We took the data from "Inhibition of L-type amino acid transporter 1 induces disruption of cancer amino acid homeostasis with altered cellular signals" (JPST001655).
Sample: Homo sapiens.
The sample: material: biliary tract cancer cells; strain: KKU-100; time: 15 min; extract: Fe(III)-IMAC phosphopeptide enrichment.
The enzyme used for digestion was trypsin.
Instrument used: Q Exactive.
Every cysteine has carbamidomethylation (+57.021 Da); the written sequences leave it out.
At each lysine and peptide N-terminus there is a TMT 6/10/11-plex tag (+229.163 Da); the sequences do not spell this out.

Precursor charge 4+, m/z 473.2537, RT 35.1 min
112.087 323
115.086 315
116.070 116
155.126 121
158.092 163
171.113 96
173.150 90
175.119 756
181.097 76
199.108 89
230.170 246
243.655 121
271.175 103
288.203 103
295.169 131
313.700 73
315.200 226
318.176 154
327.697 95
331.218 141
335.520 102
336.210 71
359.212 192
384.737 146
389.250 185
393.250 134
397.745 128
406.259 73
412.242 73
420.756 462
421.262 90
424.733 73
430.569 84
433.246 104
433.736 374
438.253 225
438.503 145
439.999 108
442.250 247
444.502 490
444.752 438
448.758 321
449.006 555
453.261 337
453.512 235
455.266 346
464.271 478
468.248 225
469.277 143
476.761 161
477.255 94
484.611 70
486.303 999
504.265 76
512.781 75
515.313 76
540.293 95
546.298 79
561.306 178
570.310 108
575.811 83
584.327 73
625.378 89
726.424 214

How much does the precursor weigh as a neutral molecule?
Taking the proton mass 1.00728 off the m/z and then multiplying by 4 gives 1888.986 Da.

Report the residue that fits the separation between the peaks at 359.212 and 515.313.
Taking the difference yields 156.101, in agreement with arginine (R), residue mass 156.101.

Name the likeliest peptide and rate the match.
ERRPDS(ph)PTRPTLR, near certain

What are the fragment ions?
* 112.087 = imm. R-NH3
* 158.092 = y1-NH3
* 171.113 = internal-PT-CO
* 175.119 = y1
* 181.097 = internal-PT-H2O
* 199.108 = internal-PT
* 230.170 = intact tag
* 243.655 = y4^2+
* 271.175 = y2-NH3
* 288.203 = y2
* 295.169 = b5^3+
* 327.697 = b3-NH3^2+
* 331.218 = a1
* 336.210 = b3^2+
* 359.212 = b1
* 384.737 = b4^2+
* 389.250 = y3
* 412.242 = y7-NH3^2+
* 420.756 = y7^2+
* 433.246 = b5-H2O^2+
* 433.736 = b5-NH3^2+
* 442.250 = b5^2+
* 448.758 = precursor-H3PO4^4+
* 449.006 = precursor-H3PO4^4+ isotope
* 455.266 = y8-H3PO4^2+
* 469.277 = y4-NH3
* 476.761 = b6-H3PO4^2+
* 486.303 = y4
* 512.781 = y9-H3PO4^2+
* 515.313 = b2
* 561.306 = y10-H3PO4^2+
* 575.811 = b8-H3PO4^2+
* 625.378 = y5-NH3
* 726.424 = y6-NH3